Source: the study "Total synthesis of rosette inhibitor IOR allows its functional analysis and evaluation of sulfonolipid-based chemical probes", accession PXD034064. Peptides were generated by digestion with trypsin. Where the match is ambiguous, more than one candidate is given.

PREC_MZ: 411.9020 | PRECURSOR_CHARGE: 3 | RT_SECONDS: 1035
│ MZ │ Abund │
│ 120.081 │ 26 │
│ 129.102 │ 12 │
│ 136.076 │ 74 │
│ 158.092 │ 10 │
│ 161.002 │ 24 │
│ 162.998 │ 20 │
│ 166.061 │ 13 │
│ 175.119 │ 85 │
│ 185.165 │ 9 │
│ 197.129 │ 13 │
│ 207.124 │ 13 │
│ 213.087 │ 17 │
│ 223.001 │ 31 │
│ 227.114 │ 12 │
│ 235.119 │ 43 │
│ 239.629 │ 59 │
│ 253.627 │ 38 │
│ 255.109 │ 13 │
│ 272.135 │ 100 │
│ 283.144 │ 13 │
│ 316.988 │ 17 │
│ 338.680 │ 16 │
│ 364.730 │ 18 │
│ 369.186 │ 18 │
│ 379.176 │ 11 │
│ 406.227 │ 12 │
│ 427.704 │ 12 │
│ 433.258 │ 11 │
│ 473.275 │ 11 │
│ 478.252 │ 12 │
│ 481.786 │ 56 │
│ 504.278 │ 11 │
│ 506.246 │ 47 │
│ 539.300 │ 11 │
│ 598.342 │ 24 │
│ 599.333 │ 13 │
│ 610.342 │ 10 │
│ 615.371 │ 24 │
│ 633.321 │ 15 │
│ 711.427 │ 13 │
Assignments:
175.119	y1
615.371	y6
364.730	y7++
433.258	y8++
481.786	y9++
539.300	y10++
272.135	b2
369.186	b3
506.246	b4
253.627	b4++
338.680	b6++
158.092	y1-NH3
598.342	y6-NH3
711.427	y7-NH3
473.275	y9-NH3++
255.109	b2-NH3
478.252	a4
406.227	prec-NH3+++
207.124	internal PH-CO
213.087	internal DP
235.119	internal PH
Candidates:
1. RDPHLGAVGRR (99%)
PTMs: none | Explained intensity: 60% | Bond coverage: 7 of 10 | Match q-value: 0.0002 | Source protein: RRM domain-containing protein (PTSG_00905, F2TXU0) | Residues: 224-234 | Measured neutral mass: 1232.684 Da | Order not fixed by the main ion series: A7-R10